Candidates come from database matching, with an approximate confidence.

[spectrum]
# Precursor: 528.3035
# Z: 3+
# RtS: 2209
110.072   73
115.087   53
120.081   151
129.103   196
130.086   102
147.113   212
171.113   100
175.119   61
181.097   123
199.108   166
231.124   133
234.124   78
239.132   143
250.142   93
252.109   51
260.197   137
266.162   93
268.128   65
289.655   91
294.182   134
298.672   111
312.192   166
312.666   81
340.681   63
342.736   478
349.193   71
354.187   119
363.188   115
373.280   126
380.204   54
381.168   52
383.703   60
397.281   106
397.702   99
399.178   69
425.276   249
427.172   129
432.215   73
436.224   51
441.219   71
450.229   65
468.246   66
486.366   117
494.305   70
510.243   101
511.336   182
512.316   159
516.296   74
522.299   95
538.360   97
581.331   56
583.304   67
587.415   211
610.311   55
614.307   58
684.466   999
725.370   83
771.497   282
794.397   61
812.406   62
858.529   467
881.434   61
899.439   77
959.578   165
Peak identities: y1+ +K 147.11; y2+ +I 260.20; y3+ +L 373.28; y4+ +L 486.37; y5+ +T 587.42; y6+ +P 684.47; y6++ 342.74; y7+ +S 771.50; y8+ +S 858.53; y9+ +T 959.58; b2+ +KH 266.16; b3+ +N 380.20; b5++ +FP 312.67; b6+ +T 725.37; b6++ 363.19; b7+ +S 812.41; b8+ +S 899.44; y1-H2O+ 129.10; y1-NH3+ 130.09; b4-NH3+ 510.24; b6-H2O++ 354.19; b7-H2O+ 794.40; b7-H2O++ 397.70; b8-H2O+ 881.43; b8-H2O++ 441.22; precursor-H2O+++ 522.30; PT-CO internal 171.11; PT-H2O internal 181.10; PT internal 199.11; HN internal 252.11; PTL-H2O internal 294.18; PTL internal 312.19; HNF internal 399.18; PTLL internal 425.28; PTLLI internal 538.36; H immonium 110.07; F immonium 120.08
Likeliest peptide: KHNFPTSSPTLLIK (near certain)
Modifications: none | Calculated monoisotopic mass: 1581.8879 Da | Share of listed intensity explained: 73% | Cleavages seen: 11 of 13 | Precursor neutral mass: 1581.889 Da | Order taken from the database: K1-H2, F4-P5

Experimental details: Source organism: Homo sapiens. The peptides come from proteins digested with trypsin. MS/MS fragmentation: HCD.